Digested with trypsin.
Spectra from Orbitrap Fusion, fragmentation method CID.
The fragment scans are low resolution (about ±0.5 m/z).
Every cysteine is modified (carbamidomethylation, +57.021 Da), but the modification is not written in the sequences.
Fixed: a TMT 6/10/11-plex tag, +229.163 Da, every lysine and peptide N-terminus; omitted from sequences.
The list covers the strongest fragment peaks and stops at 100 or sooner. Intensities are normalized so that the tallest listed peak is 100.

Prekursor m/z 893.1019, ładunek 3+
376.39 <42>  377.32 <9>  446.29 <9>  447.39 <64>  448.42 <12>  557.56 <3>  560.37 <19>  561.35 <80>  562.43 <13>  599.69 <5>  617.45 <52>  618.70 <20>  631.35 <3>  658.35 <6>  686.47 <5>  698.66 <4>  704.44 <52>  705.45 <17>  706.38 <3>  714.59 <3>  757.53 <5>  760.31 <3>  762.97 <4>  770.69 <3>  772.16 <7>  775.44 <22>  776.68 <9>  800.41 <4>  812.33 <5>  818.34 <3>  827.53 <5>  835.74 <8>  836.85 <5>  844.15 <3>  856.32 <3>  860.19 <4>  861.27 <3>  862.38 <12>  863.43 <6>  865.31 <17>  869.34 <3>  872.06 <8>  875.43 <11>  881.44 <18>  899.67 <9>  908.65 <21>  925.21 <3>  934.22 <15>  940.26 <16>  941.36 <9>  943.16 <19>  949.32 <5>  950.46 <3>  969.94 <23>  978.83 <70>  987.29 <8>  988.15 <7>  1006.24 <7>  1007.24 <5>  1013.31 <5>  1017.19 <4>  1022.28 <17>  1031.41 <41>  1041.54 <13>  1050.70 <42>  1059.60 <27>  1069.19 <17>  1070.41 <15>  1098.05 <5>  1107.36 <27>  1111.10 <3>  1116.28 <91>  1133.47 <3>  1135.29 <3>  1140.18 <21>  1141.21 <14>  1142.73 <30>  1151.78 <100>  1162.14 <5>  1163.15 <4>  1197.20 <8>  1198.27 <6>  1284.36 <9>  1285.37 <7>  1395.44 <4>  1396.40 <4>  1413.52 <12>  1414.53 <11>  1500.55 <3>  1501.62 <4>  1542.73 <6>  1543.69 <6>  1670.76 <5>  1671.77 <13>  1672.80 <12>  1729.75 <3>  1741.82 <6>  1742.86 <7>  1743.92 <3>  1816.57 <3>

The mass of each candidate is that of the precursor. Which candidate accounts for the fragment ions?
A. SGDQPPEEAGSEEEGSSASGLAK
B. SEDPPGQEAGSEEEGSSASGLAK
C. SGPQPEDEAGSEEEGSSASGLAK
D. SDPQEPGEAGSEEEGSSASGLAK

Best fit: B
b and y ions matched in the spectrum: 22 for A, 24 for B, 20 for C and 19 for D.

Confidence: 0.99
Interpreted peaks: y1 (376.39), y2 (447.39), y3 (560.37), y4 (617.45), y5 (704.44), y6 (775.44), y7 (862.38), y16^2 (869.34), b2 (446.29), b3 (561.35), b4 (658.35), b6 (812.33), b7 (940.26), b11 (1284.36), b12 (1413.52), b13 (1542.73), b14 (1671.77), b15^2 (865.31), b16^2 (908.65), b19^2 (1031.41), b21^2 (1116.28), b22^2 (1151.78), y5-H2O (686.47), y6-H2O (757.53), b13-H2O^2 (762.97), b16-H2O^2 (899.67), b17-H2O^2 (943.16), b18-H2O^2 (978.83), b22-H2O^2 (1142.73), a8 (1041.54), y1 isotope (377.32), y2 isotope (448.42), b3 isotope (562.43), y5 isotope (705.45), y7 isotope (863.43), b7 isotope (941.36), b11 isotope (1285.37), b12 isotope (1414.53), b13 isotope (1543.69), b14 isotope (1672.80)